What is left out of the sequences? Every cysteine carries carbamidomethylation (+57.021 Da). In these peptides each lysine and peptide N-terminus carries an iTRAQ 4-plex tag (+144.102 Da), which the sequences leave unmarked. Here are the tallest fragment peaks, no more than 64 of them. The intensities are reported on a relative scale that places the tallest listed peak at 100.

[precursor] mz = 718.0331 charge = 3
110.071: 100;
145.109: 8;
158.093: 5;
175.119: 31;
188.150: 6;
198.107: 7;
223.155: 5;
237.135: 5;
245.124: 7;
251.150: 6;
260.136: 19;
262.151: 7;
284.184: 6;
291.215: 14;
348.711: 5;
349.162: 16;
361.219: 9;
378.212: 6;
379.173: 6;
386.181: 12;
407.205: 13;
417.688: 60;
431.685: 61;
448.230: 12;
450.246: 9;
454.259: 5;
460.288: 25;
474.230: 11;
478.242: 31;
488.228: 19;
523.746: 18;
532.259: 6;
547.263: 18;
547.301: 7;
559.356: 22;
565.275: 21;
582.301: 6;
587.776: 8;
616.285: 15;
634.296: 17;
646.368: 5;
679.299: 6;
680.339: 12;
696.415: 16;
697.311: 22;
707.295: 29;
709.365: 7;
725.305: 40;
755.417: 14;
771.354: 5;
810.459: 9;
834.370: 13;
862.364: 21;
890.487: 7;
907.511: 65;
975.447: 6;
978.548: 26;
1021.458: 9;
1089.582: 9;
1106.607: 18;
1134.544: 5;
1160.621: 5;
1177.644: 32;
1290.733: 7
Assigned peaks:
- 175.119: y1 +R
- 262.151: y2 +S
- 361.219: y3 +V
- 460.288: y4 +V
- 559.356: y5 +V
- 696.415: y6 +H
- 348.711: y6^2
- 810.459: y7 +N
- 907.511: y8 +P
- 454.259: y8^2
- 978.548: y9 +A
- 1106.607: y10 +Q
- 1177.644: y11 +A
- 1290.733: y12 +L
- 260.136: b1 +D
- 407.205: b2 +F
- 478.242: b3 +A
- 565.275: b4 +S
- 725.305: b5 +C
- 862.364: b6 +H
- 431.685: b6^2
- 975.447: b7 +L
- 488.228: b7^2
- 523.746: b8^2 +A
- 587.776: b9^2 +Q
- 158.093: y1-NH3
- 245.124: y2-NH3
- 890.487: y8-NH3
- 1089.582: y10-NH3
- 1160.621: y11-NH3
- 547.263: b4-H2O
- 707.295: b5-H2O
- 450.246: a3
- 697.311: a5
- 834.370: a6
- 223.155: internal HL-CO
- 237.135: internal HV
- 251.150: internal HL
- 349.162: internal PNH
- 448.230: internal PNHV
- 547.301: internal PNHVV
- 646.368: internal PNHVVV
- 110.071: imm(H)
- 145.109: intact tag
Shortlist:
1) DFASCHLAQAPNHVVVSR [99%]
Elemental formula: C90[13C]3H146N29[15N]O27S
Share of listed intensity explained: 78%
Cleavages seen: 17 of 17
Observed mass: 2151.077 Da
Residues whose order the peaks leave open: none

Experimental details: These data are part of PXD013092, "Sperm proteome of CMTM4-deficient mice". The analysed material came from Mus musculus. Conditions of this sample: material: sperm; itraq mix: Cmtm4 knockout and wild type. Proteins were cut into peptides with trypsin. For these measurements the instrument was Q Exactive.